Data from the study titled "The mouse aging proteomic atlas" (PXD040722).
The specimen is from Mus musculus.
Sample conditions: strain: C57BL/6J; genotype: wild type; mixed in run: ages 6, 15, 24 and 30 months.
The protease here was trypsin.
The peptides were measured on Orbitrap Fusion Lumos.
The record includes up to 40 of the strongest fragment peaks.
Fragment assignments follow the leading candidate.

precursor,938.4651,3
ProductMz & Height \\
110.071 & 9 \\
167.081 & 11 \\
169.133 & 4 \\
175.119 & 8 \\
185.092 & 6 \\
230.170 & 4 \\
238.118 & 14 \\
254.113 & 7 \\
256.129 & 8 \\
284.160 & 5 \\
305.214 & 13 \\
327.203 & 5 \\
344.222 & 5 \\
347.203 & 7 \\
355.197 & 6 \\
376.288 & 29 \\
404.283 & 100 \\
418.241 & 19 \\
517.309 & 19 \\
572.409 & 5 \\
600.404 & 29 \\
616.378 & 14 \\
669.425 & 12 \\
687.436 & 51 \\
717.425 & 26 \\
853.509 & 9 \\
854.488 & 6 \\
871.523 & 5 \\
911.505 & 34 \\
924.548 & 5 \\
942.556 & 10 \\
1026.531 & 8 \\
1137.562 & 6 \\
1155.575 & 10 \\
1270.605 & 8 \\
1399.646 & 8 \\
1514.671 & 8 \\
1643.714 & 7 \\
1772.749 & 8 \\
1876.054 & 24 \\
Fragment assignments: y(1) 175.119, y(3) 347.203, y(4) 418.241, y(5) 517.309, y(6) 616.378, y(7) 717.425, y(8) 854.488, y(9) 911.505, y(10) 1026.531, y(11) 1155.575, y(12) 1270.605, y(13) 1399.646, y(14) 1514.671, y(15) 1643.714, y(16) 1772.749, b(1) 404.283, b(3) 600.404, b(4) 687.436, b(6) 871.523, b(7) 942.556, y(11)-H2O 1137.562, b(4)-H2O 669.425, b(6)-H2O 853.509, b(7)-H2O 924.548, a(1) 376.288, a(3) 572.409, SP-H2O internal 167.081, SP internal 185.092, PSA-H2O internal 238.118, PSA internal 256.129, PVS internal 284.160, PSAV internal 355.197, immonium H 110.071, intact tag 305.214
Call: [TMTpro]-VPVSPSAVEEDEDEDGHTVVATAR
Match probability: 99%
Lower-ranked matches: none
PTMs: a TMTpro tag on the N-terminus | Chemical formula: C112[13C]7H190N30[15N]2O46 | Calculated mass: 2812.3688 Da | Error: +1.7 ppm | Explained intensity: 91% | Backbone bonds with an ion: 20 of 23 | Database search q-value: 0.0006 | Protein match: Tight junction protein 1 (Tjp1, P39447) | Species: Mus musculus | Neutral mass: 2812.373 Da | Termini: one end was not made by the enzyme | Order not shown by the fragments: P2-V3, P5-S6, T22-A23